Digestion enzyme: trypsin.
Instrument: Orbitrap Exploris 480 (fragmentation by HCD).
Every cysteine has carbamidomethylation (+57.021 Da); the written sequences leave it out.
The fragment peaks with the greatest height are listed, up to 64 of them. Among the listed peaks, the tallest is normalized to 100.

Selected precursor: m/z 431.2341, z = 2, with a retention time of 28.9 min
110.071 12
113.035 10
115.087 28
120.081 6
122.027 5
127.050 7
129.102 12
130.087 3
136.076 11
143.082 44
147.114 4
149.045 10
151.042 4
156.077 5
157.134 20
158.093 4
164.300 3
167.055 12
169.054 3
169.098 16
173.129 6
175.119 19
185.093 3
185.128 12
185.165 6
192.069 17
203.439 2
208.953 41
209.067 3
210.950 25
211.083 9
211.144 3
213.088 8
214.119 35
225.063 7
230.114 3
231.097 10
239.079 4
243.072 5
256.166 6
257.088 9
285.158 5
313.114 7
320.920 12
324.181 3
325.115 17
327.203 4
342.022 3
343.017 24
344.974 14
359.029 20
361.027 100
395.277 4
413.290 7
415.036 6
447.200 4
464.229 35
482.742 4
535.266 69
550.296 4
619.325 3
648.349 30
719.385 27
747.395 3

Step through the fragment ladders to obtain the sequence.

The precursor sits at m/z 431.2341 with charge 2+, so the neutral mass is 860.454 Da.

y ions read from the C-terminal end; the starting point is water plus a proton (19.018):
y1 175.119: +156.101 = R
y 464.229: +289.110 = residues not identified by this step
y 535.266: +71.037 = A
y 648.349: +113.083 = L/I
y 719.385: +71.036 = A
From the final y ion to the whole peptide (MH+): 142.08 = maybe A + A

The b series is read from the N-terminus and starts from a proton (1.007):
b2 143.082: +142.075 = maybe A + A
b3 214.119: +71.037 = A
b4 327.203: +113.084 = L/I

The steps fix [142.075 Da]ALA[289.110 Da]R, where a mass stands for residues that they leave open. L stands for leucine or isoleucine, which have the same mass.

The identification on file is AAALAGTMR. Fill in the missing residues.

- AA: calculated 142.074, observed 142.075
- GTM: calculated 289.110, observed 289.110
Calculated mass 860.454 Da; observed 860.454 Da.

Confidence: 99%
Peak annotations: y1 175.119, y4 464.229, y5 535.266, y6 648.349, y7 719.385, b2 143.082, b3 214.119, b4 327.203, y1-NH3 158.093, y4-NH3 447.200, a2 115.087, AGT internal 230.114, AAL internal 256.166